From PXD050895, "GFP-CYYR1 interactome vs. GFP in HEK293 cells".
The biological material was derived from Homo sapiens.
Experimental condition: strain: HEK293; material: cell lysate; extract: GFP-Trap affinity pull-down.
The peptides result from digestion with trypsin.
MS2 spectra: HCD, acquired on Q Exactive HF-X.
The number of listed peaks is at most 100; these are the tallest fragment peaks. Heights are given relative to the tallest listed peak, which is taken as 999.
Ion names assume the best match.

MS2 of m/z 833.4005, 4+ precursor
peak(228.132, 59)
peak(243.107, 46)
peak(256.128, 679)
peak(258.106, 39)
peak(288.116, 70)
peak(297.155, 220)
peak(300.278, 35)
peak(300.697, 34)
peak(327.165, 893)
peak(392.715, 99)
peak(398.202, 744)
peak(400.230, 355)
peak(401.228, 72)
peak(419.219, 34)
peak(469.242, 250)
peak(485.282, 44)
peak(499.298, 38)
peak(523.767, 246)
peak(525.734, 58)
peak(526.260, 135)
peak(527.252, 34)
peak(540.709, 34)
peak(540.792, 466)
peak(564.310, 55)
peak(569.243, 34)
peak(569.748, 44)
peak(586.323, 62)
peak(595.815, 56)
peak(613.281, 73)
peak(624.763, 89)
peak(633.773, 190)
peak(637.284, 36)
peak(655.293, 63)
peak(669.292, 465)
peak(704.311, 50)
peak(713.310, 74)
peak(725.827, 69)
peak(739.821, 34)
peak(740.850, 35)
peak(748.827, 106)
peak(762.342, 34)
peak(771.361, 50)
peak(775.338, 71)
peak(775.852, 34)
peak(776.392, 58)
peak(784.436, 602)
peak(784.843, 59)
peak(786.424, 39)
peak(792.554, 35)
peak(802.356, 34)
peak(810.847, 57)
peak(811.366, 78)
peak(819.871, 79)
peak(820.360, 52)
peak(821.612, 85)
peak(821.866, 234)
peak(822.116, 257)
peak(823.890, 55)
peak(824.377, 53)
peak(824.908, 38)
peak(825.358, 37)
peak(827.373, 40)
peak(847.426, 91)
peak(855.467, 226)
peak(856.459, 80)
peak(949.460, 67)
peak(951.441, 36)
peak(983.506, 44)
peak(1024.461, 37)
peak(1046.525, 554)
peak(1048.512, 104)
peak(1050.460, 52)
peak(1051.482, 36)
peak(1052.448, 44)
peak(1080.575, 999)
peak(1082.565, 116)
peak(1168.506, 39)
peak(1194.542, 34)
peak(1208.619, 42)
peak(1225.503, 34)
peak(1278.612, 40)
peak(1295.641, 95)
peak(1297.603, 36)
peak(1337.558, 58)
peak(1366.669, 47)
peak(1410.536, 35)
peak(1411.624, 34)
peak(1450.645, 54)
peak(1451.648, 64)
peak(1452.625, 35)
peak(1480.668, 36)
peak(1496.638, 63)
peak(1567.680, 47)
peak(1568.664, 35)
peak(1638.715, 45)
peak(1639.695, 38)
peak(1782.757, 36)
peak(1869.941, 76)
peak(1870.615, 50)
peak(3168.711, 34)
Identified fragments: 400.230: y4 | 499.298: y5 +V | 784.436: y8 +PTS | 392.715: y8++ | 855.467: y9 +A | 1080.575: y11 +PQ | 540.792: y11++ | 256.128: b3 +(ac)-AAA | 327.165: b4 +A | 398.202: b5 +A | 469.242: b6 +A | 526.260: b7 +G | 771.361: b10 +SGT | 595.815: y12-H2O++ | 1450.645: b16-H2O | 1451.648: b16-NH3 | 725.827: b16-H2O++ | 228.132: a3 | 258.106: internal AGE | 297.155: internal PQA
Best match: (ac)-AAAAAAGSGTPREEEGPAGEAAASQPQAPTSVPGAR
Assignment confidence: 90%
Modifications: acetylation on the N-terminus | Explained intensity: 51% | Bond coverage: 11 of 35 | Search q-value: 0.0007 | Precursor neutral mass: 3329.573 Da | Stretches of unproven order: A1-A3, S8-T10, P11-Q25, P26-Q27, P29-S31, P33-R36